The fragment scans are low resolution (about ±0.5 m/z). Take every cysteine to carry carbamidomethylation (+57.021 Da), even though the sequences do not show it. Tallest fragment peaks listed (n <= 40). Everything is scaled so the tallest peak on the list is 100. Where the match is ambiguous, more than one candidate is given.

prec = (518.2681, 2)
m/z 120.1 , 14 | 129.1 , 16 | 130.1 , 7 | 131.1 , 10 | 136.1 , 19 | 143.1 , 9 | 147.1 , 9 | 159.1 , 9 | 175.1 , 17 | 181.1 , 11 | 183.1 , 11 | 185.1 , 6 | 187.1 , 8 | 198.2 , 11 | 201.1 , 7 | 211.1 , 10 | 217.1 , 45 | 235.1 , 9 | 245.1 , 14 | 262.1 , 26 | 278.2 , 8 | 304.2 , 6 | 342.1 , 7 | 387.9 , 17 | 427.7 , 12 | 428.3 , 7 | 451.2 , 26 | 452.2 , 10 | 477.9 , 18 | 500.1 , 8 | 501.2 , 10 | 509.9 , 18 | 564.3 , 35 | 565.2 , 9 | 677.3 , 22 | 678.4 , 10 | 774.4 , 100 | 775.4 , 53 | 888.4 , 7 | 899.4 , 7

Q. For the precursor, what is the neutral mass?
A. 1034.522 Da. Working: subtract the proton mass 1.00728 from the m/z, then multiply by 2.

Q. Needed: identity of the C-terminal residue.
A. R (arginine).

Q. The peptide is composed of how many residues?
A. It has 8 residues.

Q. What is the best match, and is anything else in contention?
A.
1) M(ox)NPLIFER | near certain

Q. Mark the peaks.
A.
120.1 immonium F
175.1 y1
245.1 b2-17
262.1 b2
304.2 y2
342.1 b3-17
387.9 y6^2
451.2 y3
452.2 y3 13C
564.3 y4
565.2 y4 13C
677.3 y5
678.4 y5 13C
774.4 y6
775.4 y6 13C
888.4 y7

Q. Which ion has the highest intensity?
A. At m/z 774.4: y6, corresponding to the last 6 residues (PLIFER), charge 1+.

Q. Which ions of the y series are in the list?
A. y1, y2, y3, y4, y5, y6 and y7.

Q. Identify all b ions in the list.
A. b2.